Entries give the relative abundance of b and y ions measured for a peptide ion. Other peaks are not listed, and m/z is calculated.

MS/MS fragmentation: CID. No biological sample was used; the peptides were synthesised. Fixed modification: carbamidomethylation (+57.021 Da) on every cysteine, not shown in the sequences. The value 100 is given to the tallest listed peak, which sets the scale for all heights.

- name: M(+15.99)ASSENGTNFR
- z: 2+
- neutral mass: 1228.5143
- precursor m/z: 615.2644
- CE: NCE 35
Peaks
1082.486;7 "y10", 1055.410;7 "b10", 1011.449;100 "y9", 924.417;92 "y8", 908.341;12 "b9", 837.385;34 "y7", 794.299;6 "b8", 708.342;82 "y6",
693.251;4 "b7", 636.229;11 "b6", 594.299;55 "y5", 541.747;1 "y10 2+", 537.278;19 "y4", 522.186;17 "b5", 506.228;8 "y9 2+", 462.712;1 "y8 2+",
436.230;29 "y3", 419.196;2 "y7 2+", 393.144;5 "b4", 354.675;1 "y6 2+", 322.187;24 "y2", 306.112;14 "b3", 219.080;44 "b2", 175.119;2 "y1"

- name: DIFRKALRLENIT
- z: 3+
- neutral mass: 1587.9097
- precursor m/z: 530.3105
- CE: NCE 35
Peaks
1113.689;1 "b9", 1057.636;1 "y9", 1000.605;1 "b8", 929.541;1 "y8", 858.504;1 "y7", 844.504;1 "b7", 745.420;1 "y6", 737.449;3 "y12 2+",
731.420;1 "b6", 680.907;9 "y11 2+", 678.891;100 "b11 2+", 660.383;2 "b5", 621.870;27 "b10 2+", 607.372;2 "y10 2+", 589.319;1 "y5", 557.348;2 "b9 2+",
532.288;1 "b4", 500.806;3 "b8 2+", 465.274;1 "y8 2+", 429.756;1 "y7 2+", 376.187;1 "b3", 373.214;1 "y6 2+", 366.214;1 "b6 2+", 347.193;1 "y3",
266.648;1 "b4 2+", 233.150;2 "y2", 229.118;3 "b2"

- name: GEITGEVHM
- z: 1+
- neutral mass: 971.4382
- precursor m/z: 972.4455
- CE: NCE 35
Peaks
823.394;100 "b8", 786.381;27 "y7", 686.336;22 "b7", 673.297;26 "y6", 587.267;7 "b6", 572.250;12 "y5", 515.228;2 "y4", 458.225;1 "b5",
401.203;3 "b4", 386.186;13 "y3", 300.155;1 "b3", 287.117;15 "y2"

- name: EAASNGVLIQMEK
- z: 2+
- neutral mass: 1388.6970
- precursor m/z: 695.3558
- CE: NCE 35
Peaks
1243.599;6 "b12", 1189.625;7 "y11", 1118.587;17 "y10", 1114.556;5 "b11", 1031.555;21 "y9", 983.516;10 "b10", 917.512;51 "y8", 860.491;14 "y7",
855.457;18 "b9", 761.423;100 "y6", 742.373;8 "b8", 648.339;45 "y5", 630.834;2 "y12 2+", 629.289;10 "b7", 595.316;18 "y11 2+", 559.797;5 "y10 2+",
535.254;86 "y4", 530.221;1 "b6", 516.281;2 "y9 2+", 473.199;3 "b5", 459.260;1 "y8 2+", 407.196;24 "y3", 381.215;1 "y6 2+", 359.156;3 "b4",
276.155;4 "y2", 272.124;3 "b3", 201.087;1 "b2"

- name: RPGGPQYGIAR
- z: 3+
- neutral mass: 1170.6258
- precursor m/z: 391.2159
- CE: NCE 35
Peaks
813.400;1 "b8", 756.379;1 "b7", 707.383;1 "y6", 593.315;15 "b6", 579.325;50 "y5", 508.270;1 "y10 2+", 499.264;3 "b10 2+", 463.746;14 "b9 2+",
459.743;5 "y9 2+", 431.233;1 "y8 2+", 416.262;60 "y4", 407.204;27 "b8 2+", 402.722;4 "y7 2+", 378.693;100 "b7 2+", 368.204;12 "b4", 359.240;28 "y3",
354.195;1 "y6 2+", 311.183;1 "b3", 297.161;76 "b6 2+", 290.166;26 "y5 2+", 254.161;10 "b2", 246.156;12 "y2", 233.132;3 "b5 2+", 208.634;3 "y4 2+",
184.606;1 "b4 2+", 180.124;1 "y3 2+", 175.119;3 "y1", 156.095;1 "b3 2+", 127.584;1 "b2 2+"

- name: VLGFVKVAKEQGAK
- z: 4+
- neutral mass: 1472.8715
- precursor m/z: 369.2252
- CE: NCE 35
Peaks
958.568;1 "y9", 830.473;1 "y8", 814.519;1 "b8", 743.481;1 "b7", 731.405;1 "y7", 664.390;1 "b13 2+", 660.367;1 "y6", 644.413;1 "b6",
628.872;1 "b12 2+", 602.856;3 "y11 2+", 600.361;1 "b11 2+", 536.332;1 "b10 2+", 532.273;1 "y5", 529.322;7 "y10 2+", 516.318;1 "b5", 479.788;3 "y9 2+",
471.810;1 "b9 2+", 458.942;100 "y13 3+", 443.263;1 "b13 3+", 421.247;57 "y12 3+", 419.584;1 "b12 3+", 415.740;3 "y8 2+", 403.230;3 "y4", 400.576;1 "b11 3+",
357.890;1 "b10 3+", 322.710;1 "b6 2+", 314.876;1 "b9 3+", 275.171;1 "y3", 270.181;1 "b3", 244.473;1 "y7 3+", 220.794;1 "y6 3+", 218.150;1 "y2",
213.160;6 "b2", 147.113;1 "y1"

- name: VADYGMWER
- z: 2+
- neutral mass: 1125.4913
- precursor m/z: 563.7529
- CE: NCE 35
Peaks
1027.430;15 "y8", 956.393;100 "y7", 952.387;7 "b8", 841.366;38 "y6", 823.344;7 "b7", 678.303;76 "y5", 637.265;17 "b6", 621.281;16 "y4",
514.219;5 "y8 2+", 506.225;9 "b5", 490.241;30 "y3", 478.700;11 "y7 2+", 449.203;16 "b4", 421.187;24 "y6 2+", 311.144;1 "y4 2+", 304.162;8 "y2",
286.140;21 "b3", 175.119;2 "y1", 171.113;9 "b2"

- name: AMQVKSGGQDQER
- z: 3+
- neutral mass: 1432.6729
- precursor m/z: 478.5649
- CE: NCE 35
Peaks
1004.476;1 "y9", 1002.467;1 "b10", 887.440;1 "b9", 876.381;1 "y8", 789.349;1 "y7", 759.382;1 "b8", 732.327;1 "y6", 702.360;1 "b7",
681.825;1 "y12 2+", 675.306;1 "y5", 645.339;3 "b6", 630.288;1 "b12 2+", 616.305;100 "y11 2+", 565.767;1 "b11 2+", 558.307;1 "b5", 552.276;34 "y10 2+",
547.247;4 "y4", 502.741;10 "y9 2+", 501.737;1 "b10 2+", 444.224;2 "b9 2+", 438.694;3 "y8 2+", 432.220;2 "y3", 430.212;7 "b4", 395.178;1 "y7 2+",
380.195;1 "b8 2+", 366.667;1 "y6 2+", 351.684;1 "b7 2+", 338.156;1 "y5 2+", 331.143;5 "b3", 323.173;1 "b6 2+", 304.162;1 "y2", 274.127;1 "y4 2+",
203.085;9 "b2", 175.119;9 "y1"

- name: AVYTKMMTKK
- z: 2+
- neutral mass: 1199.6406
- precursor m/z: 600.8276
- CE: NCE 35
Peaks
1129.611;1 "y9", 1054.542;23 "b9", 1030.542;26 "y8", 926.447;9 "b8", 867.479;25 "y7", 825.400;7 "b7", 766.431;16 "y6", 694.359;7 "b6",
638.336;26 "y5", 565.309;12 "y9 2+", 563.319;4 "b5", 527.775;2 "b9 2+", 515.775;100 "y8 2+", 507.296;35 "y4", 435.224;8 "b4", 434.243;3 "y7 2+",
413.204;1 "b7 2+", 383.719;3 "y6 2+", 376.255;5 "y3", 334.176;4 "b3", 282.163;1 "b5 2+", 275.208;2 "y2", 171.113;1 "b2"

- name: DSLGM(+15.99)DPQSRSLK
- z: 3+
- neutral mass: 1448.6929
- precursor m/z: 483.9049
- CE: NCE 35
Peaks
860.345;1 "b8", 815.473;1 "y7", 732.287;1 "b7", 718.421;1 "y6", 667.840;2 "y12 2+", 652.301;1 "b12 2+", 635.234;3 "b6", 624.324;55 "y11 2+",
595.759;1 "b11 2+", 590.362;1 "y5", 567.782;100 "y10 2+", 552.243;1 "b10 2+", 539.271;9 "y9 2+", 520.207;1 "b5", 503.330;1 "y4", 408.240;19 "y7 2+",
373.172;2 "b4", 347.229;1 "y3", 316.150;3 "b3", 295.685;1 "y5 2+", 260.197;1 "y2", 252.169;1 "y4 2+", 203.066;8 "b2", 174.118;1 "y3 2+",
147.113;1 "y1"

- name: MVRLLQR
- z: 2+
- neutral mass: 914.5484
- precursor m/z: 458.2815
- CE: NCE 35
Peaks
784.515;1 "y6", 741.444;100 "b6", 685.447;3 "y5", 613.385;49 "b5", 529.346;83 "y4", 500.301;11 "b4", 416.262;38 "y3", 392.761;18 "y6 2+",
387.217;36 "b3", 371.226;10 "b6 2+", 343.227;17 "y5 2+", 307.196;3 "b5 2+", 303.178;17 "y2", 265.176;1 "y4 2+", 231.116;13 "b2", 175.119;50 "y1"

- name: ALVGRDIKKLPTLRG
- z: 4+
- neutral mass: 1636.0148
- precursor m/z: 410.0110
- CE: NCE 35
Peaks
981.620;1 "b9", 912.599;1 "y8", 853.525;1 "b8", 784.504;1 "y7", 783.496;1 "y14 2+", 726.954;1 "y13 2+", 725.430;1 "b7", 703.448;1 "b13 2+",
677.420;1 "y12 2+", 656.409;2 "y6", 646.906;1 "b12 2+", 612.346;12 "b6", 596.382;1 "b11 2+", 547.856;1 "b10 2+", 543.325;5 "y5", 522.667;11 "y14 3+",
513.345;5 "y9 2+", 491.314;1 "b9 2+", 484.972;100 "y13 3+", 469.301;1 "b13 3+", 456.803;3 "y8 2+", 451.949;13 "y12 3+", 446.272;3 "y4", 432.942;1 "y11 3+",
431.606;1 "b12 3+", 427.266;1 "b8 2+", 392.756;3 "y7 2+", 363.219;1 "b7 2+", 345.224;1 "y3", 342.566;42 "y9 3+", 341.218;1 "b4", 328.708;1 "y6 2+",
327.878;1 "b9 3+", 306.677;1 "b6 2+", 304.871;1 "y8 3+", 285.180;1 "b8 3+", 284.197;1 "b3", 272.166;3 "y5 2+", 262.173;1 "y7 3+", 249.163;1 "b5 2+",
232.140;1 "y2", 185.128;4 "b2", 173.116;1 "y3 2+"

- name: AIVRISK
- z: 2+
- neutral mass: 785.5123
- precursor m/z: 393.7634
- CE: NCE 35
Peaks
715.482;2 "y6", 640.414;33 "b6", 602.398;100 "y5", 553.382;13 "b5", 503.330;15 "y4", 440.298;9 "b4", 358.245;19 "y6 2+", 347.229;5 "y3",
320.711;1 "b6 2+", 301.703;12 "y5 2+", 284.197;2 "b3", 277.195;1 "b5 2+", 252.169;1 "y4 2+", 234.145;7 "y2", 220.653;1 "b4 2+", 185.128;17 "b2",
147.113;9 "y1"

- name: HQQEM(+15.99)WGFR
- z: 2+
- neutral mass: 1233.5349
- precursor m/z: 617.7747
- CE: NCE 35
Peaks
1097.483;25 "y8", 1060.431;4 "b8", 969.425;100 "y7", 913.362;3 "b7", 856.341;8 "b6", 841.366;26 "y6", 712.324;17 "y5", 670.261;7 "b5",
565.288;22 "y4", 549.245;30 "y8 2+", 523.226;12 "b4", 485.216;1 "y7 2+", 457.185;1 "b7 2+", 421.187;2 "y6 2+", 394.183;5 "b3", 379.209;24 "y3",
335.634;1 "b5 2+", 322.187;6 "y2", 283.148;1 "y4 2+", 266.125;30 "b2", 175.119;1 "y1"